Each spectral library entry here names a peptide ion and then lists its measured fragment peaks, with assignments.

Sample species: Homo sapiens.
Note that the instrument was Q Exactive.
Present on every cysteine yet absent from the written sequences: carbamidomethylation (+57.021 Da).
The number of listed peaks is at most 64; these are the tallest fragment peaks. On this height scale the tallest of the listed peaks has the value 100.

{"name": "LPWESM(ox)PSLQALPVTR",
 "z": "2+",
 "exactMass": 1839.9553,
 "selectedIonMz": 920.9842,
 "mz": [129.102,130.065,136.075,143.116,159.091,175.119,183.149,194.117,197.306,199.180,202.559,211.143,237.563,284.138,311.137,349.681,397.223,413.183,468.421,472.286,526.262,647.247,656.414,708.345,743.327,760.333,784.440,820.093,864.942,888.981,1081.635,1248.584,1251.708,1315.692,1380.745,1444.777,1631.795],
 "abundance": [24,11,13,8,21,20,30,8,8,8,8,26,8,23,9,11,12,21,9,70,19,12,9,12,9,12,11,11,32,39,100,17,16,20,18,14,11],
 "ion": ["","","","","W immonium","y1+","a2+","","","","","b2+","","internal PW","","","b3+","internal PWE","","y4+","b4+","internal PWESM(ox)","y6+","","","b6+","","","","prec-CH4SO++","y10+","","y12-CH4SO+","y12+","y13-CH4SO+","",""]}
ID confidence: secure, 99%